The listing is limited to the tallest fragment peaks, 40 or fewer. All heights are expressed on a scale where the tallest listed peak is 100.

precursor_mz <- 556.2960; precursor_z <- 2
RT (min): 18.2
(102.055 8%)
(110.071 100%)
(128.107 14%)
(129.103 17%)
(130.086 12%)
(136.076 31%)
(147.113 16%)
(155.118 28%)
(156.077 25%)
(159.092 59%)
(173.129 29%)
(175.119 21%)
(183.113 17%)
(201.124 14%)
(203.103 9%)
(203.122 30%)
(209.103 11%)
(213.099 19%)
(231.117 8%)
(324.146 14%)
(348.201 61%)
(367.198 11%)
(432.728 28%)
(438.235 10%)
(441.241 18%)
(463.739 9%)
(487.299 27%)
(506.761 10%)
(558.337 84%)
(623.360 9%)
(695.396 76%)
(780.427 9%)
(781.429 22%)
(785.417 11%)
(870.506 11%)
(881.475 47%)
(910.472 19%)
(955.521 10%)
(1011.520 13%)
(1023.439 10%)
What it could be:
- VMWHAAQIR (99%)
Modified residues: none
Formula: C50H78N16O11S
Calculated monoisotopic mass: 1110.5757 Da
Mass error: +1.6 ppm
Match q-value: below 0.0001
Order taken from the database: A6-I8
Ions assigned:
110.071 imm. H
159.092 imm. W
175.119 y1
203.122 a2
209.103 internal HA
231.117 b2
324.146 internal WH
348.201 y6++
432.728 y7-NH3++
441.241 y7++
487.299 y4
506.761 y8++
558.337 y5
695.396 y6
881.475 y7

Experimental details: The peptides result from digestion with trypsin. How were the ions fragmented? By HCD.